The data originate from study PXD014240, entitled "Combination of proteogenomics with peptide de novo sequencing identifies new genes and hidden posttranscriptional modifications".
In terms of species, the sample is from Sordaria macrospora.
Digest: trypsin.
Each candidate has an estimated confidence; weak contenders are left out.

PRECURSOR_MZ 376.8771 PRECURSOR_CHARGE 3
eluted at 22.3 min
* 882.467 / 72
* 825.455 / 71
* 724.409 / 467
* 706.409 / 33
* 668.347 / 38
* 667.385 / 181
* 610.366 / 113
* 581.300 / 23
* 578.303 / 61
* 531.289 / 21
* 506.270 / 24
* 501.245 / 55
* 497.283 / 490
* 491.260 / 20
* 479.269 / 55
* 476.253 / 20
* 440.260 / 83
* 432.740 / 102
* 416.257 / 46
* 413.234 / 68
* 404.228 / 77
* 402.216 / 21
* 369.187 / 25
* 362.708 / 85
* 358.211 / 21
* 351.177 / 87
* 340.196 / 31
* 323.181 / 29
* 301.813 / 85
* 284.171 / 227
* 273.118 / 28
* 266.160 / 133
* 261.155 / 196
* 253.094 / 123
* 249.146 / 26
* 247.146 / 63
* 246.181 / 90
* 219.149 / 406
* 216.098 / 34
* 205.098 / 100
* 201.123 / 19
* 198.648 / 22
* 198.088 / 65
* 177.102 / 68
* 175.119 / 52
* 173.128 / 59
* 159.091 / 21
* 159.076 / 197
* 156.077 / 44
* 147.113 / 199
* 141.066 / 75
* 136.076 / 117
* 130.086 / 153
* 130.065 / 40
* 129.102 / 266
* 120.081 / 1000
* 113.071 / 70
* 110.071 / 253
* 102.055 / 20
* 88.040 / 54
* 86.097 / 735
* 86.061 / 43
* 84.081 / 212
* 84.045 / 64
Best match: VFGTGGLGGVHK
ID confidence: 99%
Modifications: none; Theoretical neutral mass: 1127.6087 Da; Precursor mass error: +0.6 ppm; Matched intensity: 79%; Bonds covered: 9 of 11; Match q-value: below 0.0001; Protein's organism: Sordaria macrospora; Neutral mass: 1127.609 Da
Marked peaks: 147.113 = y1, 284.171 = y2, 440.260 = y4, 497.283 = y5, 249.146 = y5++, 610.366 = y6, 667.385 = y7, 724.409 = y8, 362.708 = y8++, 825.455 = y9, 413.234 = y9++, 247.146 = b2, 129.102 = y1-H2O, 130.086 = y1-NH3, 266.160 = y2-H2O, 404.228 = y9-H2O++, 432.740 = y10-H2O++, 506.270 = y11-H2O++, 501.245 = b6-H2O, 219.149 = a2, 141.066 = int GT-H2O, 159.076 = int GT, 177.102 = int FG-CO, 198.088 = int GTG-H2O, 205.098 = int FG, 216.098 = int GTG, 273.118 = int GTGG, 351.177 = int GGVH, 84.081 = immonium K-NH3, 86.097 = immonium L/I, 110.071 = immonium H, 120.081 = immonium F